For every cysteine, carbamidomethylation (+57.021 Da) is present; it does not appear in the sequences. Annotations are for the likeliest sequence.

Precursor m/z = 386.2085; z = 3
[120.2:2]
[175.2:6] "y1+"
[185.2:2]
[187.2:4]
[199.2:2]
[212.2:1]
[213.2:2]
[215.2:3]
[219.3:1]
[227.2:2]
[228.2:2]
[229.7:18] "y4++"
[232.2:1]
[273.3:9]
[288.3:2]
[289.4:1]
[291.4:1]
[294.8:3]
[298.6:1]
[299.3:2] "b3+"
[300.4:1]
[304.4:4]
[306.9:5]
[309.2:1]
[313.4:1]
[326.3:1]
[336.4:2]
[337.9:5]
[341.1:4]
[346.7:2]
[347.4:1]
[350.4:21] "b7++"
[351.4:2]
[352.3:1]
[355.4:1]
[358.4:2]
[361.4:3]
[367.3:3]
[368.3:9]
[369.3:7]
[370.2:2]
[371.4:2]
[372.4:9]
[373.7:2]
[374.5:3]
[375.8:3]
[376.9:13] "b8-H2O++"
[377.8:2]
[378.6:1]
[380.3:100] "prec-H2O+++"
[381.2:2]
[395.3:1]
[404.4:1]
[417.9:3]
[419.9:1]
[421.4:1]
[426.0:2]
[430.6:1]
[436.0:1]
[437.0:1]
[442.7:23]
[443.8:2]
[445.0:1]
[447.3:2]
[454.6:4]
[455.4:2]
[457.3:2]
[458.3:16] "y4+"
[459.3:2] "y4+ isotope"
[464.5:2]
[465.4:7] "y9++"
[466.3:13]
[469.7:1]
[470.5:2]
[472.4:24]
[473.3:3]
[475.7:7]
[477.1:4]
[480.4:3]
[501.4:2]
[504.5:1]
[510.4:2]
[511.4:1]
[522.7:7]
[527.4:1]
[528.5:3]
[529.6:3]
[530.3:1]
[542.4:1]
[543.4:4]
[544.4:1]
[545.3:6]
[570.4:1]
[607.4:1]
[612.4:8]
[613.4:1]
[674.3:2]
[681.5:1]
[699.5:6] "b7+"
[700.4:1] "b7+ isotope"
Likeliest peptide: QVAMVIGADPR
Conf.: 0.25
Competing matches: other 0.75

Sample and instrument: Source organism: Magallana gigas. Sample conditions: material: gill mitochondria; extract: phosphoprotein-enriched mitochondrial proteins. Proteins were subjected to digestion with trypsin. Expect fragment mass errors of up to 0.5 m/z.